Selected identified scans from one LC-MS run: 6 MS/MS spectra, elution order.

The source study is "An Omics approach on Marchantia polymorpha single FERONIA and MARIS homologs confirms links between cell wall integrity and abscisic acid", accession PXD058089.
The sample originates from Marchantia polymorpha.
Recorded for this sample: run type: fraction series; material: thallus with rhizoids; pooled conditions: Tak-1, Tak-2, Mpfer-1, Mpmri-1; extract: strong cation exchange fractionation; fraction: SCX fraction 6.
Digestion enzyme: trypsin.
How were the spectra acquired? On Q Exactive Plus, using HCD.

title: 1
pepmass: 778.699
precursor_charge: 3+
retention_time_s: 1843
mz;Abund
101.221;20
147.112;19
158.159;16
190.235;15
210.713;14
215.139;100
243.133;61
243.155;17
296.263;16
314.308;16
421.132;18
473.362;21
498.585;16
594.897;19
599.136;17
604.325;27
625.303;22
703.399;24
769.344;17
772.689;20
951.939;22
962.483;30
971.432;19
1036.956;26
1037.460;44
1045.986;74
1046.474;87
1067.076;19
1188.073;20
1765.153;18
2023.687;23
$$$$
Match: LESTAEHVSESSNGSDVAKEEK with an M+1 precursor - fairly high, 90%
Mods: none; Matched intensity: 51%; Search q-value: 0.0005; Order taken from the database: L1-E2, S3-T4, A5-N13, G14-D16, A18-E21
Explained peaks: 147.11 y1 +K, 604.33 y5, 703.40 y6 +V, 962.48 y9 +GSD, 951.94 y18(2+), 1045.99 y20(2+) +ST, 243.13 b2 +LE, 1036.96 y20-H2O(2+), 1037.46 y20-NH3(2+), 215.14 a2, 772.69 precursor-NH3(3+)

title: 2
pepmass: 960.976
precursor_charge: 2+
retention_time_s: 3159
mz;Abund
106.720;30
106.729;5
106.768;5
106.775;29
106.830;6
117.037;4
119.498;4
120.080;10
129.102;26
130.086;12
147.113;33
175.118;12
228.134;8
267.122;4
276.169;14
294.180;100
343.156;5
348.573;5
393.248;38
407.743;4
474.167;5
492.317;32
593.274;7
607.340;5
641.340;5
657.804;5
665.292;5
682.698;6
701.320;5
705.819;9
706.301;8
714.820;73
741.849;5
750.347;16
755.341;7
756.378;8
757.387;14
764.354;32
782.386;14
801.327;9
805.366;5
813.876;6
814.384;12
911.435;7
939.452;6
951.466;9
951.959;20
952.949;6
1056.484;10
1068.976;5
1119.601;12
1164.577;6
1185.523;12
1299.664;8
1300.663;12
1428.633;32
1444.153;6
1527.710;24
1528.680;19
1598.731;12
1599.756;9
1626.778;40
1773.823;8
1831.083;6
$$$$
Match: VGAEQSNDRVEQDVVFK with an M+1 precursor - high, 99%
Mods: none; Matched intensity: 66%; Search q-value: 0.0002; Order taken from the database: V1-A3, Q5-D8, R9-E11
Explained peaks: 147.11 y1 +K, 294.18 y2 +F, 393.25 y3 +V, 492.32 y4 +V, 607.34 y5 +D, 1119.60 y9, 782.39 y13(2+), 228.13 b3 +VGA, 801.33 b8, 593.27 b11(2+) +RVE, 1428.63 b13 +QD, 714.82 b13(2+), 1527.71 b14 +V, 764.35 b14(2+), 1626.78 b15 +V, 813.88 b15(2+), 1773.82 b16 +F, 130.09 y1-NH3, 276.17 y2-H2O, 705.82 b13-H2O(2+), 706.30 b13-NH3(2+), 755.34 b14-H2O(2+), 805.37 b15-NH3(2+), 129.10 a2, 951.47 precursor-H2O(2+), 951.96 precursor-NH3(2+), 120.08 F immonium, 814.38 b15(2+) M+1

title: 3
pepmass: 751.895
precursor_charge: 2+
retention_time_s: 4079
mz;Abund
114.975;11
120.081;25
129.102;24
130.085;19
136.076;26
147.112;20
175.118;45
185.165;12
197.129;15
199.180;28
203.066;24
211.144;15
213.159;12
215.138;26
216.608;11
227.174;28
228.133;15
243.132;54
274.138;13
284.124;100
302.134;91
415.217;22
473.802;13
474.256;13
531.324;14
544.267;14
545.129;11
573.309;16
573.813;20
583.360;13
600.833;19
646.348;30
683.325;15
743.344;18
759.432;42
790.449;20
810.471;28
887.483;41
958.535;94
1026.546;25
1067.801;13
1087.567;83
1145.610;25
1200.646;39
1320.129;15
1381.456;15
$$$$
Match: DSVLEAQLDEVKR with an M+1 precursor - high, 99%
Mods: none; Matched intensity: 63%; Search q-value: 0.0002; Order taken from the database: D1-S2, E10-K12
Explained peaks: 175.12 y1 +R, 531.32 y4 +EVK, 646.35 y5 +D, 759.43 y6 +L, 887.48 y7 +Q, 958.54 y8 +A, 1087.57 y9 +E, 1200.65 y10 +L, 600.83 y10(2+), 203.07 b2 +DS, 302.13 b3 +V, 415.22 b4 +L, 544.27 b5 +E, 743.34 b7 +AQ, 284.12 b3-H2O, 274.14 a3, 185.17 int. VL-CO, 213.16 int. VL, 215.14 int. LE-CO, 243.13 int. LE

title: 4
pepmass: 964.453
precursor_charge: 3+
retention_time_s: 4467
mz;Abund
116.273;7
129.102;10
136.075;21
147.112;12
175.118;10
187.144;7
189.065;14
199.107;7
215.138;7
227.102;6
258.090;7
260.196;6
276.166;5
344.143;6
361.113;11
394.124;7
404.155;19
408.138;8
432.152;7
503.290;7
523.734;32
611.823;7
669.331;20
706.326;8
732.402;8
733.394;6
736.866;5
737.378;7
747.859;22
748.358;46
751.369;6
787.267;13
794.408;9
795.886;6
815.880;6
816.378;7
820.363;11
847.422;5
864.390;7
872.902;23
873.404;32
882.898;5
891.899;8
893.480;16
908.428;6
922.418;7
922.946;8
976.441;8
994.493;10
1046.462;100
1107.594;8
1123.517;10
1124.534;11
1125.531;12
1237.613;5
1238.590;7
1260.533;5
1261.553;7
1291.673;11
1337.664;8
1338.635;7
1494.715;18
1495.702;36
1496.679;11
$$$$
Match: DKLNSHVVTIDDYEDVPENSEDDLK with an M+2 precursor - fairly high, 90%
Mods: none; Matched intensity: 44%; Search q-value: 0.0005; Source protein: Granulins domain-containing protein (AXG93_1409s1010, A0A176WIZ1); Location: 230-254; Organism: Marchantia polymorpha; Order taken from the database: D1-V7, T9-D11, Y13-D15, P17-E18, S20-D23
Explained peaks: 147.11 y1 +K, 260.20 y2 +L, 706.33 y6, 820.36 y7 +N, 1046.46 y9 +PE, 523.73 y9(2+), 794.41 b7, 893.48 b8 +V, 611.82 b11(2+) +TID, 1337.66 b12 +D, 669.33 b12(2+), 872.90 b15(2+) +YED, 129.10 y1-H2O, 227.10 b2-NH3, 864.39 b15-NH3(2+), 344.14 int. IDD, 394.12 int. DDY, 408.14 int. DYE, 136.08 Y immonium, 873.40 b15(2+) M+1

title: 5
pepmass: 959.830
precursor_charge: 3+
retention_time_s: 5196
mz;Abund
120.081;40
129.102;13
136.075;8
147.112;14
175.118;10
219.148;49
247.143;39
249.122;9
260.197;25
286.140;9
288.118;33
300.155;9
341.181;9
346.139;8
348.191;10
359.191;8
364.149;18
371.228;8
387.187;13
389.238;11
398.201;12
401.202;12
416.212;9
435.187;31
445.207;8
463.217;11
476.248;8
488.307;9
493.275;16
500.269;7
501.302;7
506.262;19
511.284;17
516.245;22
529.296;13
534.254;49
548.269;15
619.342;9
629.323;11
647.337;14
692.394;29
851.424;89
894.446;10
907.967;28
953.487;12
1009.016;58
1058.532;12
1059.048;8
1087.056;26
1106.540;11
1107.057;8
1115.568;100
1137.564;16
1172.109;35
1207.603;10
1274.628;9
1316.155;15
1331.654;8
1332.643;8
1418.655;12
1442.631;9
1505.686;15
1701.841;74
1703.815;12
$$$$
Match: VFTDAIGGVTTLPVSSGHGSVSDGFVEIK with an M+1 precursor - high, 99%
Mods: none; Matched intensity: 79%; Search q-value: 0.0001; Order taken from the database: V1-F2, G8-V9, P13-S16, G19-V21, S22-D23, G24-F25
Explained peaks: 147.11 y1 +K, 260.20 y2 +I, 389.24 y3 +E, 488.31 y4 +V, 692.39 y6 +GF, 894.45 y8 +SD, 1137.56 y11 +GSV, 1274.63 y12 +H, 1331.65 y13 +G, 1701.84 y17, 851.42 y17(2+), 907.97 y18(2+) +L, 1009.02 y20(2+) +TT, 1087.06 y22(2+) +GV, 1115.57 y23(2+) +G, 1172.11 y24(2+) +I, 247.14 b2 +VF, 348.19 b3 +T, 463.22 b4 +D, 534.25 b5 +A, 647.34 b6 +I, 129.10 y1-H2O, 371.23 y3-H2O, 1107.06 y23-NH3(2+), 445.21 b4-H2O, 516.25 b5-H2O, 629.32 b6-H2O, 219.15 a2, 506.26 a5, 619.34 a6, 953.49 precursor-H2O(3+), 249.12 int. FT, 288.12 int. TDA, 300.16 int. DAI, 346.14 int. FTD-H2O, 359.19 int. GVTT, 364.15 int. FTD, 401.20 int. TDAI, 435.19 int. FTDA, 120.08 F immonium

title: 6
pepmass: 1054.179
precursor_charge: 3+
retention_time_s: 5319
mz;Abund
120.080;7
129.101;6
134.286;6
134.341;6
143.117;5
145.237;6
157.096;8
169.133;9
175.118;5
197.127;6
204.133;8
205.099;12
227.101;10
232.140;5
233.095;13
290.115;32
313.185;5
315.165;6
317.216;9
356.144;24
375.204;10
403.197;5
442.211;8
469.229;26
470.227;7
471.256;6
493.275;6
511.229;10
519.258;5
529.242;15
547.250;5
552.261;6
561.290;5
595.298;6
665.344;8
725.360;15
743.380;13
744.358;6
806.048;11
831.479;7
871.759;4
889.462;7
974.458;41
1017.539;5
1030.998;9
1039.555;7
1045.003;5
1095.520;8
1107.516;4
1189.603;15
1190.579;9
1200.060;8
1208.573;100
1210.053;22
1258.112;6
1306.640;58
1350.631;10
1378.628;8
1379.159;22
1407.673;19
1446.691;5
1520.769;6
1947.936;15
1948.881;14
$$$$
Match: TMGLGSPVPEEIPEFGAAADGDADRNMILGK with an M+2 precursor - high, 99%
Mods: none; Matched intensity: 71%; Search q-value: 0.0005; Order taken from the database: T1-M2, G5-S6, P9-E10, P13-A17, A18-D20, G21-D22, A23-D24, R25-I28, G30-K31
Explained peaks: 204.13 y2 +GK, 317.22 y3 +L, 831.48 y7, 1017.54 y9 +AD, 1189.60 y11 +GD, 595.30 y11(2+), 1446.69 y14 +AAD, 1947.94 y19, 974.46 y19(2+), 1031.00 y20(2+) +I, 1095.52 y21(2+) +E, 1208.57 y23(2+) +PE, 1258.11 y24(2+) +V, 1306.64 y25(2+) +P, 1378.63 y27(2+) +GS, 233.10 b2 +TM, 290.12 b3 +G, 403.20 b4 +L, 547.25 b6 +GS, 743.38 b8 +PV, 129.10 y1-H2O, 1200.06 y23-NH3(2+), 442.21 b5-H2O, 529.24 b6-H2O, 725.36 b8-H2O, 205.10 a2, 375.20 a4, 519.26 a6, 169.13 int. PV-CO, 197.13 int. PV, 227.10 int. PE, 315.17 int. GLGS, 356.14 int. PEE, 469.23 int. PEEI, 552.26 int. PVPEE, 665.34 int. PVPEEI, 120.08 F immonium